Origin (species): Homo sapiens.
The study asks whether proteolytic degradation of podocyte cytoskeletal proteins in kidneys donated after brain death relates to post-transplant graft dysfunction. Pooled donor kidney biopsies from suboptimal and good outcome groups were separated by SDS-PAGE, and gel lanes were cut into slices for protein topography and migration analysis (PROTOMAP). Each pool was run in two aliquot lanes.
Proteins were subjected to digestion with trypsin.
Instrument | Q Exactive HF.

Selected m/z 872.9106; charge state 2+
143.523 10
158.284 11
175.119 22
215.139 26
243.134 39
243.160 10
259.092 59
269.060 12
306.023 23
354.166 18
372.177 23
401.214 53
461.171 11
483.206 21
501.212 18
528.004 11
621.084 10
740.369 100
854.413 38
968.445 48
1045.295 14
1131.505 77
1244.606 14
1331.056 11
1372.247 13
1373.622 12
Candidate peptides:
1) EIEELYNNPQNPER [99%]
Modified residues: none; Chemical formula: C74H113N21O28; Share of listed intensity explained: 81%; Bond coverage: 9 of 13; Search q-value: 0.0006; From protein: Maltase-glucoamylase (MGAM, O43451); Species: Homo sapiens; Residues the ladder does not order: E1-I2, P9-N11, P12-E13
Annotated peaks:
175.119	y1
215.139	a2
243.134	b2
259.092	internal EE
354.166	b3-H2O
372.177	b3
401.214	y3
483.206	b4-H2O
501.212	b4
740.369	y6
854.413	y7
968.445	y8
1131.505	y9
1244.606	y10
1373.622	y11